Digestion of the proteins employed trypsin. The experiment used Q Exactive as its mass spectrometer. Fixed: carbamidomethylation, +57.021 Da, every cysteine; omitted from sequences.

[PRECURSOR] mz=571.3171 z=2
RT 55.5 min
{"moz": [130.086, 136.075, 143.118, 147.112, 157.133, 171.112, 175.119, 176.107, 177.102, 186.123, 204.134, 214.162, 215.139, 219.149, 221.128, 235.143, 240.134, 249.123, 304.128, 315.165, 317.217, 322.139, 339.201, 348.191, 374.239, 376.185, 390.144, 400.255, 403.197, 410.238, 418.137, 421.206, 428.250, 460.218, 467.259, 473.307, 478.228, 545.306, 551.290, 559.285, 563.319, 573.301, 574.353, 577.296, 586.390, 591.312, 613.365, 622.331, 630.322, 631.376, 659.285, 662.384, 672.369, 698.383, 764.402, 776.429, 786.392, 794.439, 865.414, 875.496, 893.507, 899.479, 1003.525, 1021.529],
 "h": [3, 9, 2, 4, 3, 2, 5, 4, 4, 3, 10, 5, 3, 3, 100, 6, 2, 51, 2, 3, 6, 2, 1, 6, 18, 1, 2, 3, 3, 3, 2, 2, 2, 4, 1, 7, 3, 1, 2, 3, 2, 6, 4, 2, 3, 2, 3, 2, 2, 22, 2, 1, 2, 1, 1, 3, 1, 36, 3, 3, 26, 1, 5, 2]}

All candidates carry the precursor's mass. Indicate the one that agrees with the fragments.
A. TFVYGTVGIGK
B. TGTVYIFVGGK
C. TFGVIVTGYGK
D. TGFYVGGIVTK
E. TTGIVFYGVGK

The answer is A. Matched ions (b and y): 11 for A, 2 for B, 4 for C, 2 for D and 2 for E.

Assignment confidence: 0.99
Ion assignments: 130.086 -> y_1-NH3, 136.075 -> immonium Y, 143.118 -> internal-GI-CO, 147.112 -> y_1, 171.112 -> internal-GI, 186.123 -> y_2-H2O, 204.134 -> y_2, 221.128 -> a_2, 249.123 -> b_2, 304.128 -> internal-YGT-H2O, 315.165 -> internal-GTVG, 317.217 -> y_3, 322.139 -> internal-YGT, 348.191 -> b_3, 374.239 -> y_4, 421.206 -> internal-VYGT, 473.307 -> y_5, 574.353 -> y_6, 613.365 -> y_7-H2O, 631.376 -> y_7, 776.429 -> y_8-H2O, 794.439 -> y_8, 875.496 -> y_9-H2O, 893.507 -> y_9